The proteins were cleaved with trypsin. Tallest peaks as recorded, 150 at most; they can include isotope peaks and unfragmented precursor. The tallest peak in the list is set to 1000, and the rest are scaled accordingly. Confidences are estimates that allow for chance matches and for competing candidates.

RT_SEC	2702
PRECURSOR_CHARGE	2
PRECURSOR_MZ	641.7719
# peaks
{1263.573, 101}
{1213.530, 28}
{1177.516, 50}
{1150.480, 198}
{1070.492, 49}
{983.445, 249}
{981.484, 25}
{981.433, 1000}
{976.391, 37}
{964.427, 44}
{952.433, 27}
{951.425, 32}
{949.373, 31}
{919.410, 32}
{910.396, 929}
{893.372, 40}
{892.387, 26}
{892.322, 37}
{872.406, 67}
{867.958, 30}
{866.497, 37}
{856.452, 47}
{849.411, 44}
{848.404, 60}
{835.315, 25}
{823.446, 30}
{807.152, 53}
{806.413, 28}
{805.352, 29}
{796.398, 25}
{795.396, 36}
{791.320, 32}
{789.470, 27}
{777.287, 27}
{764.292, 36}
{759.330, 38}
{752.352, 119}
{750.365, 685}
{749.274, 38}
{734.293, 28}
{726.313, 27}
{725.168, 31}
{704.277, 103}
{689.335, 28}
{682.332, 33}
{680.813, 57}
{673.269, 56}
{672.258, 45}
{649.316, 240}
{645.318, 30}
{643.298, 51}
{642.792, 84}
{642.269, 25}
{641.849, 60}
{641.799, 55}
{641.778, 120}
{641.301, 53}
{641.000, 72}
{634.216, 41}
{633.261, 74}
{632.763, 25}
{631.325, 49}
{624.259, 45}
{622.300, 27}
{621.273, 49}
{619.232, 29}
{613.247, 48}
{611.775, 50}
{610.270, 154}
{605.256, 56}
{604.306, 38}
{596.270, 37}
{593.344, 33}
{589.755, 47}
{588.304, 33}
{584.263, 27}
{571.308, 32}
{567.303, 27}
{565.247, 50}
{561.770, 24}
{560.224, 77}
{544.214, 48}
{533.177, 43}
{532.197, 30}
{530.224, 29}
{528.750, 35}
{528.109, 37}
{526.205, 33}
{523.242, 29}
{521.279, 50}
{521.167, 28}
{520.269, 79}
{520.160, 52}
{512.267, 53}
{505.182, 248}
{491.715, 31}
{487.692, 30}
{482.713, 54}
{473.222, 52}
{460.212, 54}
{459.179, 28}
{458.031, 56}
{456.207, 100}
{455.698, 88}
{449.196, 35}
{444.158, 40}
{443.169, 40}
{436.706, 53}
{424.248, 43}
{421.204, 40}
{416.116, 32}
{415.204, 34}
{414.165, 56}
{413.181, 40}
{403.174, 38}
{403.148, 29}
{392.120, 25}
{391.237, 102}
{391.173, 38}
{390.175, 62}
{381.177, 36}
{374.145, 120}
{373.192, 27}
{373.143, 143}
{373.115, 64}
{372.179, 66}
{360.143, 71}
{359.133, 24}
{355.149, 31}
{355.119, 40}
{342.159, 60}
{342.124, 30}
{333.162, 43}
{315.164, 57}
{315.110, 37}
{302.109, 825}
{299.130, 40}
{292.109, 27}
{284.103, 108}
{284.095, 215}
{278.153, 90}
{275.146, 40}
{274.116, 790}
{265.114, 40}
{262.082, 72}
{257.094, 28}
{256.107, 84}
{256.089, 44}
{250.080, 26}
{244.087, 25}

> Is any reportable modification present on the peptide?
Yes: carbamidomethylation on C4.

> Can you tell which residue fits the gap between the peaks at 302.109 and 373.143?
For a gap of 71.034, the match is alanine (A), with residue mass 71.037.

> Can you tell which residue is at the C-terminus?
Lysine (K).

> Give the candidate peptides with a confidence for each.
DWAC(+57.02)TEELMK
Confidence: 99%

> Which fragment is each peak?
- y8, 981.433
- y7, 910.396
- b2, 302.109
- a2, 274.116
- y6, 750.365
- a4, 505.182
- y5, 649.316
- y9-NH3, 1150.480
- b3, 373.143
- b2-H2O, 284.103
- y3, 391.237
- y2, 278.153
- y7(2+), 455.698
- y4, 520.269
- precursor-NH3(2+), 633.261
- int C(+57.02)T, 262.082
- y8-NH3(2+), 482.713
- int TEEL, 473.222
- y8-NH3, 964.427
- b4, 533.177
- b5, 634.216
- y7-NH3, 893.372
- b7, 892.322
- y9(2+), 584.263
- y7-H2O, 892.387
- precursor-H2O(2+), 632.763

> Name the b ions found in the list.
b2, b3, b4, b5 and b7.

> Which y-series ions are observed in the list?
y2, y3, y4, y5, y6, y7, y8 and y9.

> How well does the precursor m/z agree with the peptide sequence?
Calculated m/z 641.7758 implies an error of -6.0 ppm.